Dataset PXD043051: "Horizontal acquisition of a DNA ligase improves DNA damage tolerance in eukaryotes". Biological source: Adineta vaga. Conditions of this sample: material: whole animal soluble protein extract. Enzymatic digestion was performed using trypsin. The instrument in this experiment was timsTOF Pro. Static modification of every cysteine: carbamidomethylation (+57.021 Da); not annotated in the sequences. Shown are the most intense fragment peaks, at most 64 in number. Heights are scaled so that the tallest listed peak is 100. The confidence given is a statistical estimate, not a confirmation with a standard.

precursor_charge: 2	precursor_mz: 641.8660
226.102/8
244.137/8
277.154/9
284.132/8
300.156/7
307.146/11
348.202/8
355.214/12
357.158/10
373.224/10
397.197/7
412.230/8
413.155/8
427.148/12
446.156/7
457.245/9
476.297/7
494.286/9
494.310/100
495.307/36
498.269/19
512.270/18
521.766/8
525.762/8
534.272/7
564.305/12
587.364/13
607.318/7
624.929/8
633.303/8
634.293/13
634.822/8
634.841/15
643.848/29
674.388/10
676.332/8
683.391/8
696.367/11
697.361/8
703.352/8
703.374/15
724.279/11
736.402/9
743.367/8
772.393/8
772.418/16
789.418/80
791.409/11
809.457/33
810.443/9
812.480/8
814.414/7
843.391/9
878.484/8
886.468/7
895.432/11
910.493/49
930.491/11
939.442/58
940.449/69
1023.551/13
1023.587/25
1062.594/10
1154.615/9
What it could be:
1) KMITISDPHIK (0.99)
Theoretical neutral mass: 1281.7115 Da
Mass error: +4.6 ppm
Bonds covered: 9 of 10
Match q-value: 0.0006
Neutral mass: 1281.717 Da
Order not fixed by the main ion series: I10-K11
Peak annotations: 494.310 -> y4; 696.367 -> y6 +SD; 809.457 -> y7 +I; 910.493 -> y8 +T; 1023.587 -> y9 +I; 1154.615 -> y10 +M; 373.224 -> b3 +KMI; 587.364 -> b5 +TI; 674.388 -> b6 +S; 789.418 -> b7 +D; 886.468 -> b8 +P; 512.270 -> b9²⁺ +H; 476.297 -> y4-H2O; 355.214 -> b3-H2O; 457.245 -> b4-NH3; 772.393 -> b7-NH3; 348.202 -> int. PHI